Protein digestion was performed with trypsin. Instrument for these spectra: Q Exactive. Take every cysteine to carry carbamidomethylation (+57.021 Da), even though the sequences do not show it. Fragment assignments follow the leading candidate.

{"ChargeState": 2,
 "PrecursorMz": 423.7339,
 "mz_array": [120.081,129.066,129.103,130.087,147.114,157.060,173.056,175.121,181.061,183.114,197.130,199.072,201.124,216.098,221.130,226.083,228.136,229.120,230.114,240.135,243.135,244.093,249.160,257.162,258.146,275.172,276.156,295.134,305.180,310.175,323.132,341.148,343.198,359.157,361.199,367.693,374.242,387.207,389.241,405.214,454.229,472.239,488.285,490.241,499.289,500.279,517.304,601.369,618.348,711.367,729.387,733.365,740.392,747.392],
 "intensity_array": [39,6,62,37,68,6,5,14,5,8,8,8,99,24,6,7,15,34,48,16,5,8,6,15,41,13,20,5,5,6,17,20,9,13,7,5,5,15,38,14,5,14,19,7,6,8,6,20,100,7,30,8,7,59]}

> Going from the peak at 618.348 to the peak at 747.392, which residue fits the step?
The gap is 129.044, which matches glutamate (E), residue mass 129.043.

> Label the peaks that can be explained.
y1 +K at 147.114, y2 +E at 276.156, y3 +L at 389.241, y4 +Q at 517.304, y5 +T at 618.348, y6 +E at 747.392, b2 +VE at 229.120, y1-H2O at 129.103, y1-NH3 at 130.087, y2-H2O at 258.146, y4-H2O at 499.289, y4-NH3 at 500.279, y6-H2O at 729.387, a2 at 201.124, int. TQ at 230.114, int. LE at 243.135, int. ETQ-H2O at 341.148, int. TQL at 343.198, int. ETQ at 359.157, int. ETQL at 472.239

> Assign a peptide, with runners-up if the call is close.
VETQLEK
Reliability: 0.99

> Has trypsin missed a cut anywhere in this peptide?
None.